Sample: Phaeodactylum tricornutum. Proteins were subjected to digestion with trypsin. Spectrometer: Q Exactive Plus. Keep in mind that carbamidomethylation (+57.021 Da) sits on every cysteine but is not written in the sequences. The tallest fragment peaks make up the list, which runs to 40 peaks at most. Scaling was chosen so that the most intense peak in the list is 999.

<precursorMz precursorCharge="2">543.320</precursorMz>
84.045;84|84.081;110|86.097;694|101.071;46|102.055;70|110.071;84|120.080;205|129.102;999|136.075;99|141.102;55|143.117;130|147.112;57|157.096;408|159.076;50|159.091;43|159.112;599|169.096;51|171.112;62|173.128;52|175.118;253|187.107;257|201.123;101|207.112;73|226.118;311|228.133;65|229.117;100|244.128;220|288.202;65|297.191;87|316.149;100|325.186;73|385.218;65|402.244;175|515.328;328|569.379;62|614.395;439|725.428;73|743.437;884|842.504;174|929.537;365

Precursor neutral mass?
1084.625 Da; that is (m/z − 1.00728) times 2.

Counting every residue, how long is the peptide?
A total of 10 residues.

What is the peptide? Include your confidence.
1) GVSVEVINLR, probability 0.99

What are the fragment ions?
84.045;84 immonium E-H2O|84.081;110 unknown|86.097;694 immonium L/I|101.071;46 unknown|102.055;70 immonium E|110.071;84 unknown|120.080;205 unknown|129.102;999 a(2)|136.075;99 unknown|141.102;55 unknown|143.117;130 unknown|147.112;57 unknown|157.096;408 b(2)|159.076;50 unknown|159.091;43 unknown|159.112;599 int. VS-CO|169.096;51 int. VS-H2O|171.112;62 unknown|173.128;52 unknown|175.118;253 y(1)|187.107;257 int. VS|201.123;101 int. VE-CO|207.112;73 unknown|226.118;311 b(3)-H2O|228.133;65 int. IN|229.117;100 int. VE|244.128;220 b(3)|288.202;65 y(2)|297.191;87 unknown|316.149;100 int. SVE|325.186;73 b(4)-H2O|385.218;65 y(3)-NH3|402.244;175 y(3)|515.328;328 y(4)|569.379;62 unknown|614.395;439 y(5)|725.428;73 y(6)-H2O|743.437;884 y(6)|842.504;174 y(7)|929.537;365 y(8)

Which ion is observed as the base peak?
The peak at m/z 129.102 belongs to a(2), i.e. the first 2 residues (GV), charge 1+, minus CO.

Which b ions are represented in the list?
b2 and b3.